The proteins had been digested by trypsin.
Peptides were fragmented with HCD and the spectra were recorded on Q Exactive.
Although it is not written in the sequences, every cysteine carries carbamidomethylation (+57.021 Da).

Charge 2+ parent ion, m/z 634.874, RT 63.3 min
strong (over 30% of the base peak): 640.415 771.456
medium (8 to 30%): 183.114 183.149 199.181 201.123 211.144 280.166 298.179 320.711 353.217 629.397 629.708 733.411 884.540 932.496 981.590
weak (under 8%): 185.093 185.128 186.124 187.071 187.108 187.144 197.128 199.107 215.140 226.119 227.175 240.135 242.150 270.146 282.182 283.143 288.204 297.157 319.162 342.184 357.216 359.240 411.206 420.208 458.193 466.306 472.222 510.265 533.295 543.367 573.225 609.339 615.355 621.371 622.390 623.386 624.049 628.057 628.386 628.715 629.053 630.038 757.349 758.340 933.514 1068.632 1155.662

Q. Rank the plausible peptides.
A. LSSPIMPAIAIR
Reliability: very strong, 99%

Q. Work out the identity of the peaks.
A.
b2-H2O	183.11
internal PI-CO	183.15
internal SP	185.09
internal AI	185.13
b2	201.12
internal PI	211.14
b3-H2O	270.15
internal SPI-H2O	280.17
internal PAI	282.18
y2	288.20
internal SPI	298.18
y6^2	320.71
internal PIM	342.18
internal PAIA	353.22
y3	359.24
internal PAIAI	466.31
y5	543.37
y6-NH3	623.39
y6	640.42
y7	771.46
y8	884.54
y9	981.59
y10	1068.63
y11	1155.66

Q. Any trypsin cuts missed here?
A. None were missed.

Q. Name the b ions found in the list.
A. b2.